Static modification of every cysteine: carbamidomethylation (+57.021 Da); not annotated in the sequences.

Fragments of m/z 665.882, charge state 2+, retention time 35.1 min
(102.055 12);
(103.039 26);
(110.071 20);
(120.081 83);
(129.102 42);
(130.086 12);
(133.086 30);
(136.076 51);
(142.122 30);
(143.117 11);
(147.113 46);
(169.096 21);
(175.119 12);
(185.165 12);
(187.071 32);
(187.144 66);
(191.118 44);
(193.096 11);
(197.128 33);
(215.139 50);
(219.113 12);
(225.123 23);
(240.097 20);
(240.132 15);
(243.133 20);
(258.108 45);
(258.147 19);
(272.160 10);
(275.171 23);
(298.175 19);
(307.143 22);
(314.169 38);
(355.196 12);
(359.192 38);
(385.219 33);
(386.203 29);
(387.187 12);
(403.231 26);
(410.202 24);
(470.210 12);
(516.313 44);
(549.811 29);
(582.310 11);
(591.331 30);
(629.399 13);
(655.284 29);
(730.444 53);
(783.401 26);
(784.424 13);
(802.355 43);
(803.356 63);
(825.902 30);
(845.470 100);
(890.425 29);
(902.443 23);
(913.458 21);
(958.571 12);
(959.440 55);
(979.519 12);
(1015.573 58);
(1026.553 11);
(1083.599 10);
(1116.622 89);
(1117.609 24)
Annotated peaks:
147.113 → y(1) +K
275.171 → y(2) +Q
403.231 → y(3) +Q
516.313 → y(4) +I
629.399 → y(5) +L
730.444 → y(6) +T
845.470 → y(7) +D
1015.573 → y(9) +GL
1116.622 → y(10) +T
215.139 → b(2) +LT
129.102 → y(1)-H2O
130.086 → y(1)-NH3
258.147 → y(2)-NH3
385.219 → y(3)-H2O
386.203 → y(3)-NH3
549.811 → y(10)-H2O++
197.128 → b(2)-H2O
298.175 → b(3)-H2O
355.196 → b(4)-H2O
187.144 → a(2)
272.160 → TGL internal
387.187 → TGLD internal
Best match: LTTGLDTLIQQK
ID confidence: 0.99
Mods: none; Elemental formula: C58H103N15O20; Theoretical neutral mass: 1329.7504 Da; Intensity explained: 43%; Bonds covered: 9 of 11; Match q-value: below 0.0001; Organism: Nezara viridula

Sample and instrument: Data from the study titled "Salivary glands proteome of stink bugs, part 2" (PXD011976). The sample material stems from Nezara viridula. The proteins underwent trypsin digestion. Tandem mass spectra were obtained on Q Exactive Plus.